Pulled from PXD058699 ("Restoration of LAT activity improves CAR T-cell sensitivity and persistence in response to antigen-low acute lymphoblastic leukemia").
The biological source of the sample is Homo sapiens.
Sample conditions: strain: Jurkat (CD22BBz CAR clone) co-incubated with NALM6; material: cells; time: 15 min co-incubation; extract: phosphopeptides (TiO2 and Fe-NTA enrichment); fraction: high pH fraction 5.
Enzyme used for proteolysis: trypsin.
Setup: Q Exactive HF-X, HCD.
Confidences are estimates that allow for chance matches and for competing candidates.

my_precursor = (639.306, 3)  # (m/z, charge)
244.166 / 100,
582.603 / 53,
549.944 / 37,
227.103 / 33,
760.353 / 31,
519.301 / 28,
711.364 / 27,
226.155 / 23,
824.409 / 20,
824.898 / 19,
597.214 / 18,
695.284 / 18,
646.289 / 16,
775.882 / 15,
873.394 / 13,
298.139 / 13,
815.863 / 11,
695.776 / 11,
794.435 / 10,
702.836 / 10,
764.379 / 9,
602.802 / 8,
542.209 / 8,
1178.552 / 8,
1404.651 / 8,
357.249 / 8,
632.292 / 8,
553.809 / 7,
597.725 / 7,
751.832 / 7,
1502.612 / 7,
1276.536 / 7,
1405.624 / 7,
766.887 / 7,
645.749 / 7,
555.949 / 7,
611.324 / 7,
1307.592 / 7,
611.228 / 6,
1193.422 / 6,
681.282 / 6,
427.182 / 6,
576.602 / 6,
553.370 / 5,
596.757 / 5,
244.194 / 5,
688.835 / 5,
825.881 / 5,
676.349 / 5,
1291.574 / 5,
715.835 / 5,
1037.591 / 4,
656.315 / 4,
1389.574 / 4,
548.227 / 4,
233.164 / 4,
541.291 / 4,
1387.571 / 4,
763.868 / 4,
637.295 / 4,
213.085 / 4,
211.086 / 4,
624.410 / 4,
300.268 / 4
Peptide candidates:
#1 GLPEAEDS(ph)PC(cam)RAPVLPK | confident, 99%
Modifications: phosphorylation on S8 and carbamidomethylation on C10
Molecular formula: C79H131N22O29PS
Monoisotopic mass: 1914.8911 Da
Backbone bonds with an ion: 8 of 16
Protein match: Retinoic acid-induced protein 1 (RAI1, Q7Z5J4)
Position in protein: 1006-1022
Residues the ladder does not order: G1-L2, P3-E4, A5-D7, P9-R11, P13-V14, P16-K17
Assignments:
* 244.17 = y2
* 582.60 = y15+++
* 760.35 = y13++
* 519.30 = y9++
* 711.36 = y13-H3PO4++
* 226.16 = y2-H2O
* 824.41 = y15-H3PO4++
* 775.88 = y14-H3PO4++
* 873.39 = y15++
* 298.14 = internal PEA
* 815.86 = y14-H2O++
* 602.80 = y10++
* 542.21 = internal PEAED
* 357.25 = y3
* 553.81 = y10-H3PO4++
* 751.83 = y13-NH3++
* 611.32 = y11-H3PO4++
* 427.18 = internal PEAE
* 553.37 = y5
* 715.84 = y12-H2O++
* 1037.59 = y9
* 624.41 = y6